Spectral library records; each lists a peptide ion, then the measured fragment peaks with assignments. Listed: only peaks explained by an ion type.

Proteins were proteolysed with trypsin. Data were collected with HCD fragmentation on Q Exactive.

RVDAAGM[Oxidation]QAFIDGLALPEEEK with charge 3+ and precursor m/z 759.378
1) 120.081|435 = b2-NH3^2+
2) 143.118|253 = int(GL-CO)
3) 171.113|273 = int(GL)
4) 286.139|152 = int(VDA)
5) 359.171|254 = b7^2+
6) 423.199|344 = b8^2+
7) 458.718|386 = b9^2+
8) 485.190|144 = int(PEEE)
9) 570.298|219 = b6
10) 631.292|1000 = y5
11) 717.333|175 = b7
12) 744.373|237 = y6
13) 815.406|329 = y7
14) 845.391|142 = b8
15) 916.430|440 = b9
16) 985.515|217 = y9
17) 1063.499|263 = b10
18) 1082.526|128 = y10-H2O
19) 1083.527|139 = y10-NH3
20) 1100.544|241 = y10
Estimated confidence: very strong, 99%

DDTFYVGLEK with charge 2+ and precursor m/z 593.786
1) 120.081|542 = immonium F
2) 129.102|284 = y1-H2O
3) 130.086|208 = y1-NH3
4) 136.076|292 = immonium Y
5) 147.112|377 = y1
6) 171.113|140 = int(GL)
7) 203.066|427 = a2
8) 221.128|515 = int(TF-CO)
9) 231.061|698 = b2
10) 249.123|180 = int(TF)
11) 258.144|339 = y2-H2O
12) 276.156|315 = y2
13) 314.097|587 = b3-H2O
14) 320.160|208 = int(YVG)
15) 332.108|320 = b3
16) 389.239|129 = y3
17) 446.260|815 = y4
18) 545.329|651 = y5
19) 708.390|1000 = y6
20) 855.458|360 = y7
21) 956.501|138 = y8
Estimated confidence: very strong, 99%

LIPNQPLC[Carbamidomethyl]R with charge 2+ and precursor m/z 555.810
1) 175.119|201 = y1
2) 184.108|85 = int(PN-CO)
3) 199.180|634 = a2
4) 212.102|451 = int(PN)
5) 226.118|61 = int(QP)
6) 227.175|85 = b2
7) 335.148|72 = y2
8) 340.161|301 = int(PNQ)
9) 434.209|95 = y7-NH3^2+
10) 442.724|354 = y7^2+
11) 448.232|73 = y3
12) 528.258|71 = y4-NH3
13) 545.285|1000 = y4
14) 656.315|109 = y5-NH3
15) 673.348|297 = y5
16) 770.364|99 = y6-NH3
17) 787.386|383 = y6
18) 884.439|877 = y7
Estimated confidence: very strong, 99%

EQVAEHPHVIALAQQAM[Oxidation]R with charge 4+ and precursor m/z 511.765
1) 110.071|213 = immonium H
2) 175.119|422 = y1
3) 240.098|384 = b2-H2O
4) 258.109|273 = b2
5) 322.154|199 = y2
6) 329.192|552 = y3-CH4SO
7) 339.165|188 = b3-H2O
8) 393.191|551 = y3
9) 455.711|625 = b8-H2O^2+
10) 457.252|720 = y4-CH4SO
11) 464.716|222 = b8^2+
12) 505.247|496 = b9-H2O^2+
13) 514.249|217 = b9^2+
14) 521.249|614 = y4
15) 561.789|431 = b10-H2O^2+
16) 570.792|230 = b10^2+
17) 585.310|310 = y5-CH4SO
18) 597.305|1000 = b11-H2O^2+
19) 606.309|622 = b11^2+
20) 632.280|184 = y5-NH3
21) 649.306|206 = y5
Estimated confidence: very strong, 99%